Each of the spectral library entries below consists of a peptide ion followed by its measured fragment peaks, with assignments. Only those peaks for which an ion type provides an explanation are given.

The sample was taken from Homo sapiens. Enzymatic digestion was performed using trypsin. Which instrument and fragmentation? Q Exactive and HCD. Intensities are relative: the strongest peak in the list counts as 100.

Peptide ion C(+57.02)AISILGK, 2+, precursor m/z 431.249
201.1231 31 int(IS)
204.0799 100 a2
204.1341 77 y2
232.0746 58 b2
317.2182 77 y3
345.1582 18 b3
385.2439 11 int(AISI)
414.1791 29 b4-H2O
517.3351 60 y5
630.4200 68 y6
701.4515 38 y7
Match probability: 0.98